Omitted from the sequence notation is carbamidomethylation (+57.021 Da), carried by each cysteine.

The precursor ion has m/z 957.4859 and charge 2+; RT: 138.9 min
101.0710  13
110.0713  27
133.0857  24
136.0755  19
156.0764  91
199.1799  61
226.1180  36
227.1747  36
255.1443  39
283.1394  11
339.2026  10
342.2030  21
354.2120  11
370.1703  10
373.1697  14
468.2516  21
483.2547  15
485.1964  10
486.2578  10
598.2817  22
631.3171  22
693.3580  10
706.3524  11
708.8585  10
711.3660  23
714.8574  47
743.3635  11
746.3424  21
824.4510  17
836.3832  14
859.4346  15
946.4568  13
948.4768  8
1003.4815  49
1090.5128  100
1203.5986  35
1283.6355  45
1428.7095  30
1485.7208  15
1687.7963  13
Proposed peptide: IIDSGPQLSGSLDYNVVH - 99%
Modifications: none; Theoretical neutral mass: 1912.9531 Da; Error: +2.2 ppm; Share of listed intensity explained: 92%; Source protein: Protein FAM91A1 (FAM91A1, Q658Y4); Residues: 196-213; Organism: Homo sapiens; Neutral mass: 1912.957 Da; Order not shown by the fragments: P6-Q7
Marked peaks: 1090.51 is y10+, 156.08 is y1+, 199.18 is a2+, 1003.48 is y9+, 714.86 is y13++, 1283.64 is b13+, 255.14 is y2+, 226.12 is int. PQ, 227.17 is b2+, 1203.60 is y11+, 1428.71 is y13+, 110.07 is imm. H, 711.37 is b7+, 631.32 is y5+, 746.34 is y6+, 468.25 is y4+, 342.20 is b3+, 136.08 is imm. Y, 824.45 is b8+, 859.43 is y7+, 1485.72 is y14+, 483.25 is int. PQLSG, 373.17 is int. IDSG, 1687.80 is y16+, 101.07 is imm. Q, 946.46 is y8+, 354.21 is y3+, 283.14 is int. GPQ, 706.35 is y13-NH3++, 743.36 is y14++, 486.26 is b5+, 370.17 is int. SGPQ, 339.20 is int. PQL, 693.36 is b7-H2O+, 948.48 is precursor-H2O++

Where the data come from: organism=Homo sapiens. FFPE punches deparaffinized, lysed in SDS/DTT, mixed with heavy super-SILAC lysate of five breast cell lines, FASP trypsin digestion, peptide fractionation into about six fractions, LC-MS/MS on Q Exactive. Sample conditions: material: breast tumour tissue (FFPE) spiked with super-SILAC mix. Precursor fragmentation: HCD.